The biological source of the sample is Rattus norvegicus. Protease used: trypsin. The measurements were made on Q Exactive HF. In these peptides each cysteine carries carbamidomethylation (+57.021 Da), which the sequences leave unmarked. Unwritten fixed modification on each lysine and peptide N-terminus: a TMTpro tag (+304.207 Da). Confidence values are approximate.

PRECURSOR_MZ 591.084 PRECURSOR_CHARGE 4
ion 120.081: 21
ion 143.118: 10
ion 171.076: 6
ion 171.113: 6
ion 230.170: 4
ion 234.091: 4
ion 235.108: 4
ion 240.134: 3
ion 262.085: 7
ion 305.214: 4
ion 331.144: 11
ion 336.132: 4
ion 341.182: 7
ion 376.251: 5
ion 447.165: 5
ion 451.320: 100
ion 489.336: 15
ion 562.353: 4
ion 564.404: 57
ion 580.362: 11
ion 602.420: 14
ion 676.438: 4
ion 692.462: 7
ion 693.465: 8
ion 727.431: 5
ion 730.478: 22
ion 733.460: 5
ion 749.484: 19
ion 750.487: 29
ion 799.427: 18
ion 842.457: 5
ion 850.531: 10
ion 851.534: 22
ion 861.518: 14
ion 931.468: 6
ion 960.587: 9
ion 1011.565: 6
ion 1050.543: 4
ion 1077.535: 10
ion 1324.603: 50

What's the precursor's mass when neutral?
Take the m/z, subtract 1.00728, multiply what remains by 4, and you get 2360.307 Da.

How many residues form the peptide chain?
A total of 15 residues.

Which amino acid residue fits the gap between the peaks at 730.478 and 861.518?
It works out to 131.040, which fits methionine (M) (residue mass 131.040).

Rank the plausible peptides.
ALLQMVQQFGVDFEK
Confidence: 0.99

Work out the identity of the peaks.
y1+ (451.320) | y2+ (580.362) | y3+ (727.431) | y4+ (842.457) | b1+ (376.251) | b2+ (489.336) | b3+ (602.420) | b4+ (730.478) | b5+ (861.518) | b6+ (960.587) | y2-H2O+ (562.353) | F immonium (120.081) | whole tag (305.214)

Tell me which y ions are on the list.
y1, y2, y3 and y4.

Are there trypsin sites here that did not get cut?
None were missed.

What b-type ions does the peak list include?
b1, b2, b3, b4, b5 and b6.